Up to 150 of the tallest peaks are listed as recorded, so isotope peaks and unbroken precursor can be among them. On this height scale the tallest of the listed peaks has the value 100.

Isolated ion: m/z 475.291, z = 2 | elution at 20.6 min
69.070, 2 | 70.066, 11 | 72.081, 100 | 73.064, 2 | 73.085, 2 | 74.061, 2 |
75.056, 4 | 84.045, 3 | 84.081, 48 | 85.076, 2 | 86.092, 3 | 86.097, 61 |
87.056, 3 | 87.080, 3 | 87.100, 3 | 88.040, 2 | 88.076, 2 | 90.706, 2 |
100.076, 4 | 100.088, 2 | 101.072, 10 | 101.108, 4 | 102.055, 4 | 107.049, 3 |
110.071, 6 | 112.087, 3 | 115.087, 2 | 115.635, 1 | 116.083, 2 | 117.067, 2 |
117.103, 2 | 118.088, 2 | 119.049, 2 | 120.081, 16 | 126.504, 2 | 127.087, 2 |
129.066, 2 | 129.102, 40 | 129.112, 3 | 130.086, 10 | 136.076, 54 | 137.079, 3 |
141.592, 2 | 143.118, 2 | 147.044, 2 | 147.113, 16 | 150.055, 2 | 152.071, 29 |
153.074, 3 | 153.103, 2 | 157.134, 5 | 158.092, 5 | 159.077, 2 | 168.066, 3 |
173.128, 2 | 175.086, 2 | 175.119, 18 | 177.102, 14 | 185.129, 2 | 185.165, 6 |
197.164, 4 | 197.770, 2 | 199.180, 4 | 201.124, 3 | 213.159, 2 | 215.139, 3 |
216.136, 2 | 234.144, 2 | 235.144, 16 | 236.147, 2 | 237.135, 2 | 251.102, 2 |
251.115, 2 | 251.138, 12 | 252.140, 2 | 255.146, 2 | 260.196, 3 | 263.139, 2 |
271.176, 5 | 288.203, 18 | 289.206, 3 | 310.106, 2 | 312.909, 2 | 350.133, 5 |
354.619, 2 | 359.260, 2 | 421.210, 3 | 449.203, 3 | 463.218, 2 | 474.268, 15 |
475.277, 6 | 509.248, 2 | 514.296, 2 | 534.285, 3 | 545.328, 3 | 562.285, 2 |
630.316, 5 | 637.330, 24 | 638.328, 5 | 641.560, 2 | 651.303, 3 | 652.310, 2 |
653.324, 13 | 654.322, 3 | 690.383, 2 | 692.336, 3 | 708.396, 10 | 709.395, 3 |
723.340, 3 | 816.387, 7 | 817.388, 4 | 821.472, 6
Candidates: {"KLYADVIK": 0.98}
Matched intensity: 48%
From protein: Phosphoglycerate kinase (pgk, E6MEK8)
Position in protein: 303-310
Species: Pseudoramibacter alactolyticus
Measured neutral mass: 948.567 Da
Fragment matches: 72.081 [immonium V], 73.085 [immonium V iso1], 84.081 [immonium K-17], 86.097 [immonium L/I], 87.100 [immonium L/I iso1], 88.040 [immonium D], 101.108 [a1], 129.102 [y1-18], 130.086 [y1-17], 136.076 [immonium Y], 137.079 [immonium Y iso1], 147.113 [y1], 260.196 [y2], 350.133 [internal-YAD], 359.260 [y3], 449.203 [internal-YADV], 463.218 [internal-LYAD], 545.328 [y5], 690.383 [b6], 708.396 [y6], 709.395 [y6 iso1], 821.472 [y7]

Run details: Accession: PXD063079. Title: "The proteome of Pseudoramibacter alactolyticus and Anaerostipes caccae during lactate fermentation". The study covers Anaerostipes caccae and Pseudoramibacter alactolyticus. Recorded for this sample: material: cells; time: mid-exponential phase. Digested with trypsin. Tandem mass spectra were obtained on Q Exactive by means of HCD fragmentation.